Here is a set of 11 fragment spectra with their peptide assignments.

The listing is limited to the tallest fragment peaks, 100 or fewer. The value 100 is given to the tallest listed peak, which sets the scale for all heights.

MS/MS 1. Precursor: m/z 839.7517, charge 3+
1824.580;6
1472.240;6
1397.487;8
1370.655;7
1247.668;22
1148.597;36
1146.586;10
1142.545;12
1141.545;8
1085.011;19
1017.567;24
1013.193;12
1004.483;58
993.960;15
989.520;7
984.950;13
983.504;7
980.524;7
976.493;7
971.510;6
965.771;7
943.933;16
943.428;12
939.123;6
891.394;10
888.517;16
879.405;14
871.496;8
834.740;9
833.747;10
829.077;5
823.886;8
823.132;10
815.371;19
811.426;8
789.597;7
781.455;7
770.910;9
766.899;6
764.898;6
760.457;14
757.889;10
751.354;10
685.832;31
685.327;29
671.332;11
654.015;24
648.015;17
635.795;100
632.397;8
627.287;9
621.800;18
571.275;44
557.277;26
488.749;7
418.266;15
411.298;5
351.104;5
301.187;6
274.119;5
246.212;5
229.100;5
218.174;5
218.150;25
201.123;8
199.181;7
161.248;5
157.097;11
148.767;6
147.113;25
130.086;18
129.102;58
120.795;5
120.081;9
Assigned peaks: 147.113 is y1, 218.150 is y2, 418.266 is y4, 632.397 is y6, 760.457 is y7, 888.517 is y8, 1017.567 is y9, 1148.597 is y10, 1247.668 is y11, 891.394 is b8, 1004.483 is b9, 1141.545 is b10, 571.275 is b10++, 635.795 is b11++, 685.327 is b12++, 815.371 is b14++, 879.405 is b15++, 943.428 is b16++, 993.960 is b17++, 129.102 is y1-H2O, 130.086 is y1-NH3, 201.123 is y2-NH3, 871.496 is y8-NH3, 627.287 is b11-NH3++, 984.950 is b17-H2O++, 1085.011 is b19-H2O++, 976.493 is a9, 833.747 is prec-H2O+++, 685.832 is b12++ 13C, 943.933 is b16++ 13C
Ranking:
- MNDSTRSVLHEVMEQQTLSIAK, probability 99%

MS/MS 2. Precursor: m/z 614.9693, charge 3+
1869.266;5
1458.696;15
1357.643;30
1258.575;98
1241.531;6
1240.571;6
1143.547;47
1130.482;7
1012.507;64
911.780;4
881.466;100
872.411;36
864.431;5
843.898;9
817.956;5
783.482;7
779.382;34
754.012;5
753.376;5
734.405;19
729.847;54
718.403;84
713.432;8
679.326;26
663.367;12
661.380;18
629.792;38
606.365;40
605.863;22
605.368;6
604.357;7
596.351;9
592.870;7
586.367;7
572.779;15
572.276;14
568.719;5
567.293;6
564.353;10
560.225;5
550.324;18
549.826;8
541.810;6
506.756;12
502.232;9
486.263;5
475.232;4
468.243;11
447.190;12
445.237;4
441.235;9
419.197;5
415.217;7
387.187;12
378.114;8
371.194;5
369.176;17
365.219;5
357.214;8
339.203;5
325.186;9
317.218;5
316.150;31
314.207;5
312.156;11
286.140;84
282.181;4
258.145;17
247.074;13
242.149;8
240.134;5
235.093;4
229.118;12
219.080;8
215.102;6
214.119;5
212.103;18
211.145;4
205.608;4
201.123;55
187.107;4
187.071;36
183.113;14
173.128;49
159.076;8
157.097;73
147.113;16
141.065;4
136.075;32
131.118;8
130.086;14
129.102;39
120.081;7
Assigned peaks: 147.113 is y1, 317.218 is y3, 604.357 is y5, 661.380 is y6, 718.403 is y7, 881.466 is y8, 441.235 is y8++, 1012.507 is y9, 506.756 is y9++, 1143.547 is y10, 572.276 is y10++, 1258.575 is y11, 629.792 is y11++, 1357.643 is y12, 679.326 is y12++, 1458.696 is y13, 729.847 is y13++, 779.382 is y14++, 843.898 is y15++, 872.411 is y16++, 157.097 is b2, 286.140 is b3, 130.086 is y1-NH3, 864.431 is y8-NH3, 1240.571 is y11-H2O, 468.243 is b5-H2O, 129.102 is a2, 258.145 is a3, 159.076 is internal GE-CO, 173.128 is internal VT-CO, 183.113 is internal VT-H2O, 187.071 is internal GE, 187.107 is internal VD-CO, 201.123 is internal VT, 215.102 is internal VD, 219.080 is internal DM-CO, 229.118 is internal EV, 247.074 is internal DM, 316.150 is internal TVD, 378.114 is internal DMM, 387.187 is internal GEVT, 415.217 is internal VTVD, 447.190 is internal TVDM, 136.075 is imm Y, 572.779 is y10++ 13C
Ranking:
- VGEVTVDMMYGGMRGIK, probability 99%

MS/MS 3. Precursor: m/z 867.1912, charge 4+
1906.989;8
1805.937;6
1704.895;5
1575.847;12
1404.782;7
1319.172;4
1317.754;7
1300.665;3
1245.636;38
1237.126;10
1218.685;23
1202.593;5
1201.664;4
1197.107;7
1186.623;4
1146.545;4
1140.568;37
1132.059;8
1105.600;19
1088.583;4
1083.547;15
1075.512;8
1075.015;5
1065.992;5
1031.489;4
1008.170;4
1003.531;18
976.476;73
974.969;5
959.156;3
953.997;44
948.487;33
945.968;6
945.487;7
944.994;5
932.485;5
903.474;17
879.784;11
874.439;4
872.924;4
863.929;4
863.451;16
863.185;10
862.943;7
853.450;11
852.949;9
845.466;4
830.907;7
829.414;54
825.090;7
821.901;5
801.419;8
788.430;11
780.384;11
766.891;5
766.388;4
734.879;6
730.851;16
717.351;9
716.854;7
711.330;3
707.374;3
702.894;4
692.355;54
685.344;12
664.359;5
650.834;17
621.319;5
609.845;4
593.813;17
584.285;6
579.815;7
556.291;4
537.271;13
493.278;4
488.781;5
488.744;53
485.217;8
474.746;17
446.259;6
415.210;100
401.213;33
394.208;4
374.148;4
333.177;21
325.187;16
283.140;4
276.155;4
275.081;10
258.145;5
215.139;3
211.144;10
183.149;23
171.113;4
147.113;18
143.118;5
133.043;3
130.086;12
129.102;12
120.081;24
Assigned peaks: 147.113 is y1, 276.155 is y2, 333.177 is y3, 446.259 is y4, 707.374 is y6, 488.781 is y8++, 1105.600 is y9, 1218.685 is y10, 609.845 is y10++, 1317.754 is y11, 1404.782 is y12, 702.894 is y12++, 1575.847 is y14, 788.430 is y14++, 1704.895 is y15, 852.949 is y15++, 1805.937 is y16, 903.474 is y16++, 1906.989 is y17, 953.997 is y17++, 1003.531 is y18++, 1083.547 is y19++, 1140.568 is y20++, 1197.107 is y21++, 1245.636 is y22++, 1319.172 is y23++, 879.784 is y23+++, 621.319 is b5, 692.355 is b6, 829.414 is b7, 415.210 is b7++, 976.476 is b8, 488.744 is b8++, 537.271 is b9++, 1186.623 is b10, 593.813 is b10++, 1300.665 is b11, 650.834 is b11++, 730.851 is b12++, 780.384 is b13++, 830.907 is b14++, 1031.489 is b18++, 129.102 is y1-H2O, 130.086 is y1-NH3, 258.145 is y2-H2O, 845.466 is y7-H2O, 1088.583 is y9-NH3, 1201.664 is y10-NH3, 944.994 is y17-H2O++, 945.487 is y17-NH3++, 1132.059 is y20-NH3++, 1237.126 is y22-NH3++, 821.901 is b14-H2O++, 872.924 is b15-NH3++, 1065.992 is b19-H2O++, 664.359 is a6, 801.419 is a7, 948.487 is a8, 143.118 is internal AV-CO, 171.113 is internal AV, 183.149 is internal PI-CO, 211.144 is internal PI, 275.081 is internal NC[Carbamidomethyl], 325.187 is internal PIN, 374.148 is internal NC[Carbamidomethyl]V, 485.217 is internal PINC[Carbamidomethyl], 584.285 is internal PINC[Carbamidomethyl]V, 120.081 is imm F, 133.043 is imm C(cam), 853.450 is y15++ 13C
Ranking:
- MRAVYAHFPINC[Carbamidomethyl]VTTEGNSVIEIRNFLGEK, probability 99%

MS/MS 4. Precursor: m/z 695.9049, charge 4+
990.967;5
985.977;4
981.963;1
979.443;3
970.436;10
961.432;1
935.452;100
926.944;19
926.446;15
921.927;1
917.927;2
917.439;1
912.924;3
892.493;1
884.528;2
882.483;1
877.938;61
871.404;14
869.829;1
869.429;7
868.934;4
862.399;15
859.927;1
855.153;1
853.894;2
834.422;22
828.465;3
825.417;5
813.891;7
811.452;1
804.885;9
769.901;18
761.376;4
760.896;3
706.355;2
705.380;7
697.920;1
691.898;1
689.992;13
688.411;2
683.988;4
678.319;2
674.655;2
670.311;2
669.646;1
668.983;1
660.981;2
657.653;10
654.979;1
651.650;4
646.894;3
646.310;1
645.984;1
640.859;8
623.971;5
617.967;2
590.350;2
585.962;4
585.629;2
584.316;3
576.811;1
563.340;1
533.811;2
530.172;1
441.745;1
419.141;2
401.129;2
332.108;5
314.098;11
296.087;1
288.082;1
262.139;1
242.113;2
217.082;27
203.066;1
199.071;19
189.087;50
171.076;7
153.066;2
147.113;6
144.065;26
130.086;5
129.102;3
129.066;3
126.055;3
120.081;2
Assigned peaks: 147.113 is y1, 884.528 is y9, 563.340 is y11++, 533.811 is b11++, 590.350 is b12++, 646.894 is b13++, 828.465 is b16++, 892.493 is b17++, 855.153 is b25+++, 129.102 is y1-H2O, 130.086 is y1-NH3, 688.411 is b14-H2O++, 120.081 is imm F
Ranking:
- ARARILAAGGEILTFDQLALRAPTGAK, probability 90%

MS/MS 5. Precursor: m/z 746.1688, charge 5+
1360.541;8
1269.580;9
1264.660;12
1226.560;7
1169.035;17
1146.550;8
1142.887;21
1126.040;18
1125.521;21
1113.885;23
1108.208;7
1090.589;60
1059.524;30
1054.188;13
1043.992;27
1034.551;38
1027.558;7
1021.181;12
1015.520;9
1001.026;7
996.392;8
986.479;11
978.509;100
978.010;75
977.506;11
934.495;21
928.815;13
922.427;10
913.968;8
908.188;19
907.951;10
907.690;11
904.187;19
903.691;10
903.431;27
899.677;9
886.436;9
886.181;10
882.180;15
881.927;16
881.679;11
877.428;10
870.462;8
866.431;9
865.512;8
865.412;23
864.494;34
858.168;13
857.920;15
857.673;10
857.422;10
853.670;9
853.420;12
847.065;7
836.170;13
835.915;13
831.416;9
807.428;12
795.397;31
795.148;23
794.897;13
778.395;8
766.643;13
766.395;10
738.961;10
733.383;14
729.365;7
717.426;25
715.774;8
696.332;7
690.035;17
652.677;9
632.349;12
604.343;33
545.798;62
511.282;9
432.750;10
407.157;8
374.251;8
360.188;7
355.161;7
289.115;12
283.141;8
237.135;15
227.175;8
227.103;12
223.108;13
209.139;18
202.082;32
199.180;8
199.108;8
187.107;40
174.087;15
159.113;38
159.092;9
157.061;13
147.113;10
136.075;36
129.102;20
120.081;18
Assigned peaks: 147.113 is y1, 374.251 is y3, 604.343 is y5, 717.426 is y6, 864.494 is y7, 432.750 is y7++, 1090.589 is y9, 545.798 is y9++, 870.462 is y14++, 934.495 is y16++, 978.010 is y17++, 1034.551 is y18++, 690.035 is y18+++, 977.506 is y25+++, 1021.181 is y26+++, 1059.524 is y27+++, 1113.885 is y28+++, 1142.887 is y29+++, 187.107 is b2, 129.102 is y1-H2O, 283.141 is b3-H2O, 159.113 is a2, 289.115 is internal SNS, 120.081 is imm F, 136.075 is imm Y, 978.509 is y17++ 13C
Ranking:
- VSNSYDMFMRGEEILSGAQRIHDPEFLTERAK, probability 99%

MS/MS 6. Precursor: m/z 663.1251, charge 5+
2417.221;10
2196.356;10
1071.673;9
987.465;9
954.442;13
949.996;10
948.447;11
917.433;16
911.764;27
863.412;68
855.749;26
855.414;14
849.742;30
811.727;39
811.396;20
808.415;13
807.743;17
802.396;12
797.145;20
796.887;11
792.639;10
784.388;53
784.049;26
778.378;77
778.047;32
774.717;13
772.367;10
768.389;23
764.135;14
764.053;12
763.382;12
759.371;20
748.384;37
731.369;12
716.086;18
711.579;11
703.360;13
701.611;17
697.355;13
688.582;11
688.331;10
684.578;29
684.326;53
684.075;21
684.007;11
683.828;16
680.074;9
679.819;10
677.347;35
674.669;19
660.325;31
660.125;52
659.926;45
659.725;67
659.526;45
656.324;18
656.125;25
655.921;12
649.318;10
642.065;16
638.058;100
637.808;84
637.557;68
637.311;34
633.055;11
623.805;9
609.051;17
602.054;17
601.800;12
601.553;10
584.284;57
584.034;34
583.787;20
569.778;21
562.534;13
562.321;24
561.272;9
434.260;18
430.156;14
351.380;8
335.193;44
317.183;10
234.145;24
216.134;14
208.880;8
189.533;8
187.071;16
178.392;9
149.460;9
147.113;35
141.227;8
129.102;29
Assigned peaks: 147.113 is y1, 234.145 is y2, 335.193 is y3, 434.260 is y4, 562.321 is y5, 677.347 is y6, 748.384 is y7, 863.412 is y8, 796.887 is y15++, 784.049 is b20+++, 855.414 is b22+++, 917.433 is b24+++, 129.102 is y1-H2O, 216.134 is y2-H2O, 317.183 is y3-H2O, 660.325 is y6-NH3, 659.526 is prec-H2O^5, 659.725 is prec-NH3^5, 430.156 is internal DADQ, 659.926 is prec-NH3^5 13C, 660.125 is prec-NH3^5 13C2, 784.388 is b20+++ 13C, 855.749 is b22+++ 13C
Ranking:
- QDEHGYISRSFSRRYALPEGVDADQVTSK, probability 90%

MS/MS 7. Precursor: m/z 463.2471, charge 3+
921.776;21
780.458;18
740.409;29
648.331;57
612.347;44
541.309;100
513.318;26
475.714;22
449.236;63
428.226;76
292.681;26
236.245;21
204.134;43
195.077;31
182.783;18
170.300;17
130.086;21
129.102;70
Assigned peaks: 204.134 is y2, 449.236 is y5, 648.331 is y7, 428.226 is b4, 541.309 is b5, 612.347 is b6, 740.409 is b7, 129.102 is y1-H2O, 130.086 is y1-NH3, 513.318 is a5
Ranking:
- GRDVIAQAQSGTGK, probability 90%

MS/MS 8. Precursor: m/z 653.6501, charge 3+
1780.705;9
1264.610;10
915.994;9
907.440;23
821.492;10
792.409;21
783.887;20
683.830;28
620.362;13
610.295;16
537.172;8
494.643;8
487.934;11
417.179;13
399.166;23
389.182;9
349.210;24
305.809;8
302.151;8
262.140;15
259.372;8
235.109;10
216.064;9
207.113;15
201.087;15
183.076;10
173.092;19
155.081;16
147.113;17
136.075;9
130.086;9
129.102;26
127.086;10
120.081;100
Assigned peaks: 147.113 is y1, 349.210 is y3, 620.362 is y6, 792.409 is y8, 907.440 is y9, 1264.610 is y11, 201.087 is b2, 129.102 is y1-H2O, 130.086 is y1-NH3, 183.076 is b2-H2O, 417.179 is b4-H2O, 173.092 is a2, 207.113 is internal FS-CO, 235.109 is internal FS, 120.081 is imm F
Ranking:
- EAFSLFDK[GG]DGDGTITTK, probability 90%

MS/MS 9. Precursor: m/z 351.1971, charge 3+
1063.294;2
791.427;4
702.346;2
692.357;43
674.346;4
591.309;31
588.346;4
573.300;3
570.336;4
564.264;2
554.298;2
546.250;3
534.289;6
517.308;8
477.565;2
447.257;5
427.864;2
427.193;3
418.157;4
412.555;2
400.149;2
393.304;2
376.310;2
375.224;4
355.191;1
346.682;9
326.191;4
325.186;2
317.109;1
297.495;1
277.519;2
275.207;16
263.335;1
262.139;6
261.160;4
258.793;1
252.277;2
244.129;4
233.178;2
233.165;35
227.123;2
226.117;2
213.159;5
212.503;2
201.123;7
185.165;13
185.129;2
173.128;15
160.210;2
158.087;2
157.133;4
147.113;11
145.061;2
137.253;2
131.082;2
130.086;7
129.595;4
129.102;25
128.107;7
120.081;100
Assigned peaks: 147.113 is y1, 275.207 is y2, 447.257 is y4, 534.289 is y5, 591.309 is y6, 692.357 is y7, 346.682 is y7++, 791.427 is y8, 261.160 is b2, 129.102 is y1-H2O, 130.086 is y1-NH3, 129.595 is y2-NH3++, 573.300 is y6-H2O, 674.346 is y7-H2O, 233.165 is a2, 145.061 is internal GS, 173.128 is internal VT-CO, 185.165 is internal IV-CO, 201.123 is internal VT, 213.159 is internal IV, 244.129 is internal DK, 317.109 is internal GSGD, 120.081 is imm F
Ranking:
- FIVTGSGDKK, probability 98%

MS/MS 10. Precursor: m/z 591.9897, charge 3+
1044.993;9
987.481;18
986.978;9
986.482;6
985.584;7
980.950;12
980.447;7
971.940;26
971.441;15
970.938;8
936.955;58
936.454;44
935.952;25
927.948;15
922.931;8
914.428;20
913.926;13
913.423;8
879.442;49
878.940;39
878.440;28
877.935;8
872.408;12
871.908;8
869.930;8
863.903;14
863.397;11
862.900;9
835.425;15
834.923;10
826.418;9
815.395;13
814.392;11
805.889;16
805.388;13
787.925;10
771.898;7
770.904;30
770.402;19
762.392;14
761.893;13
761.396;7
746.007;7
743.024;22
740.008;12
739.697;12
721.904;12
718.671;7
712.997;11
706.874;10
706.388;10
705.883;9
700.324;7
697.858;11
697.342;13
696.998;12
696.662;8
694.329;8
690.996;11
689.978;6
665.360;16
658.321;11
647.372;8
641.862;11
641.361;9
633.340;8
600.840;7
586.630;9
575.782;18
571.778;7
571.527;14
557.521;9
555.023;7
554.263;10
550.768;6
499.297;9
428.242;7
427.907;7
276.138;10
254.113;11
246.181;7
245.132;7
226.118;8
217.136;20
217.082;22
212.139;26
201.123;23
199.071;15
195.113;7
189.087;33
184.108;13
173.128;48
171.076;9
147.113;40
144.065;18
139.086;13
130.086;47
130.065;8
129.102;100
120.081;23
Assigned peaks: 147.113 is y1, 246.181 is y2, 985.584 is y8, 600.840 is y11++, 665.360 is y12++, 721.904 is y13++, 201.123 is b2, 129.102 is y1-H2O, 130.086 is y1-NH3, 173.128 is a2, 120.081 is imm F
Ranking:
- SLMIEAGSPFREPLVK, probability 90%

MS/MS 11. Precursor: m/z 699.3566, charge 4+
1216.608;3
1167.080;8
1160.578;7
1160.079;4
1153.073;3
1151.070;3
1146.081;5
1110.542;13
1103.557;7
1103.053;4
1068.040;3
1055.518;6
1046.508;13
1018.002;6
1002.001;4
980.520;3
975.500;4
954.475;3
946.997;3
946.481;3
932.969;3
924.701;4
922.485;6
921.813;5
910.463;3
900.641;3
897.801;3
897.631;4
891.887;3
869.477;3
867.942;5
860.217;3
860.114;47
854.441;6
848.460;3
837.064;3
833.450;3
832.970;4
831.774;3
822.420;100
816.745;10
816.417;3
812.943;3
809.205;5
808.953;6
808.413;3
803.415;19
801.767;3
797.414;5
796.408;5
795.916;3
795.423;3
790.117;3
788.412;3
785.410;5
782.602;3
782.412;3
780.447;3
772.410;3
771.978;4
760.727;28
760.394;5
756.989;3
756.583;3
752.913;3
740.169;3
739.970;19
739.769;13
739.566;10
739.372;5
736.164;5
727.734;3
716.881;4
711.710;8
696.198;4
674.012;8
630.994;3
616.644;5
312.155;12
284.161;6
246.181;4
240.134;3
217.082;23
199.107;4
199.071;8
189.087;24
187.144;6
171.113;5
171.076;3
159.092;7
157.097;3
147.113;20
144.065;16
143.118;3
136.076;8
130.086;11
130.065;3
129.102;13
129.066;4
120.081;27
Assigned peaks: 147.113 is y1, 246.181 is y2, 716.881 is y12++, 760.394 is y13++, 795.916 is y14++, 867.942 is y16++, 674.012 is y18+++, 711.710 is y19+++, 760.727 is y20+++, 803.415 is y21+++, 822.420 is y22+++, 860.114 is y23+++, 217.082 is b2, 129.102 is y1-H2O, 130.086 is y1-NH3, 1002.001 is y18-NH3++, 199.071 is b2-H2O, 312.155 is b3-H2O, 189.087 is a2, 143.118 is internal LG-CO, 171.113 is internal LG, 120.081 is imm F
Ranking:
- DTLGQFLREGSASMEVLRTEAEQVK, probability 98%

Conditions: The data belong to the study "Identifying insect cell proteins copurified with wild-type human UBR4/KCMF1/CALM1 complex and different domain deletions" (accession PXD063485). The material is from Trichoplusia ni. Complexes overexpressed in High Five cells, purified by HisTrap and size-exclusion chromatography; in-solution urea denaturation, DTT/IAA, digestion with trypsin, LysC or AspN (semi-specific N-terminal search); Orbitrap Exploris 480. Conditions of this sample: strain: High Five cells; material: purified recombinant human UBR4/KCMF1/CALM1 complex with copurified insect proteins; extract: HisTrap affinity and size-exclusion purification. Digestion was done with trypsin. Spectra from Orbitrap Exploris 480, fragmentation method HCD.